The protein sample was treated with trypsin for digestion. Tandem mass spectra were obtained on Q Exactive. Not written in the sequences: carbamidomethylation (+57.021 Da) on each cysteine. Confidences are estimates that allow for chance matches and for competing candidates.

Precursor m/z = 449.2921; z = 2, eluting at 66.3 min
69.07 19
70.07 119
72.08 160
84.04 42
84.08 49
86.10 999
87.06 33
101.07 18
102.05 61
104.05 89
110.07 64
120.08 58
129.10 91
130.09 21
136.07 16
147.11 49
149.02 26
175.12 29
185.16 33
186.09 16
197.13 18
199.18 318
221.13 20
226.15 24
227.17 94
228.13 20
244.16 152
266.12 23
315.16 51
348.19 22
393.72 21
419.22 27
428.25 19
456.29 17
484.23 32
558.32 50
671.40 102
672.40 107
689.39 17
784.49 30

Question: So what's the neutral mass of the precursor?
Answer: Neutral mass: 896.570 Da; formula: (m/z − 1.00728) × 2.

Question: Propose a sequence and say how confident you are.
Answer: ILISNLPK
Match confidence: 99%
Could also be: none found

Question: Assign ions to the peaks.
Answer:
imm. P 70.07
imm. K-NH3 84.08
imm. L/I 86.10
imm. N 87.06
y1-H2O 129.10
y1-NH3 130.09
y1 147.11
a2 199.18
y2-H2O 226.15
b2 227.17
int. NL 228.13
y2 244.16
int. ISN 315.16
int. LISN 428.25
y5 558.32
y6 671.40
y7 784.49